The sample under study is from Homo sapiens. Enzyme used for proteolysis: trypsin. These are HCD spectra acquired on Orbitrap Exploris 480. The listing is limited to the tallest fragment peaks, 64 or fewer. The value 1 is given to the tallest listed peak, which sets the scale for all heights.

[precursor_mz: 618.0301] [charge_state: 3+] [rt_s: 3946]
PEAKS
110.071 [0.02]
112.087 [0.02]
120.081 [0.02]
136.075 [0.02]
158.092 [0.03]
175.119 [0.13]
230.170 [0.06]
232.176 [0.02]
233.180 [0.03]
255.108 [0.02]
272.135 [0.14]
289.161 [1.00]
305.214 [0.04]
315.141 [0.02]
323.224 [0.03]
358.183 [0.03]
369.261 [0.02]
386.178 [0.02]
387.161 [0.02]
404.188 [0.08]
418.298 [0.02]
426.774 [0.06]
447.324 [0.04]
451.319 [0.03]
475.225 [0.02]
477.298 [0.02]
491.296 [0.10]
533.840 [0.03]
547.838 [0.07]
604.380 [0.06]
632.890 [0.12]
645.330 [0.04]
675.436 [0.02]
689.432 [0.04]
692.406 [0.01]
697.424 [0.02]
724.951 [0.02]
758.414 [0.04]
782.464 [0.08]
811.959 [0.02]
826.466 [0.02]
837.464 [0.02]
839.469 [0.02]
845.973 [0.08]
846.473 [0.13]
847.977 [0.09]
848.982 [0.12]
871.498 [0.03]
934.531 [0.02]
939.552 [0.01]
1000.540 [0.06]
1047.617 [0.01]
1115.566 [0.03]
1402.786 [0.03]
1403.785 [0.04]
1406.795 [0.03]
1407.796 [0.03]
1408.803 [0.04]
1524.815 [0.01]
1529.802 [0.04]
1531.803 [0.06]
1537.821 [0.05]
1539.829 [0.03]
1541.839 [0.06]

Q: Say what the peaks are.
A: 289.161: y2, 272.135: y2-NH3, 175.119: y1, 632.890: b6++, 491.296: b3++, 782.464: b9++, 404.188: y3, 547.838: b4++, 1000.540: y9, 426.774: b2++, 604.380: b5++, 645.330: y6, 758.414: y7, 689.432: b7++, 305.214: intact tag, 1115.566: y10, 871.498: y8, 158.092: y1-NH3, 475.225: y4, 724.951: b8++, 386.178: y3-H2O, 387.161: y3-NH3, 112.087: Imm-R-NH3, 369.261: b1++

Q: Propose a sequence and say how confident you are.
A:
* (+304.21)-K(+304.21)DEILGIAN(+0.98)NR 99%